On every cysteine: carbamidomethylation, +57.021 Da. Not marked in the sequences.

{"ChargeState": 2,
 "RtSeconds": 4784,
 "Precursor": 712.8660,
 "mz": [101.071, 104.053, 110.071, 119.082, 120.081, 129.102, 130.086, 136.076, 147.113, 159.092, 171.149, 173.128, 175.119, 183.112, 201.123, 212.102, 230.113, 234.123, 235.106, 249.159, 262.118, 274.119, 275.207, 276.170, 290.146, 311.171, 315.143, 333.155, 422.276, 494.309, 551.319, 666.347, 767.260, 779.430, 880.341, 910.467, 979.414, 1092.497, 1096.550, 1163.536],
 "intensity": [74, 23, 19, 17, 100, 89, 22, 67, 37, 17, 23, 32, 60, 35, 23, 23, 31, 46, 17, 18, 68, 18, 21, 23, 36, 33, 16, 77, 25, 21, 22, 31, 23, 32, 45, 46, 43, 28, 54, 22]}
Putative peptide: VTQWMIDEFKK, probability 50%; VTQWMLDEFKK, probability 50%
Mass alone cannot separate the I and L versions.
Measured neutral mass: 1423.717 Da
Peaks accounted for (first sequence):
ion	m/z
y1	147.11
y2	275.21
y3	422.28
y4	551.32
y5	666.35
y6	779.43
y7	910.47
y8	1096.55
b2	201.12
y1-H2O	129.10
y1-NH3	130.09
b2-H2O	183.11
b3-H2O	311.17
a2	173.13
imm. Q	101.07
imm. M	104.05
imm. F	120.08
imm. W	159.09

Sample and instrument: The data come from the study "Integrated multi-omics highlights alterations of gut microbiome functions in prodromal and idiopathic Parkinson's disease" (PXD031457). Sample details: organism: human gut metagenome; material: feces. Digestion enzyme: trypsin. Analysis was carried out on Q Exactive HF.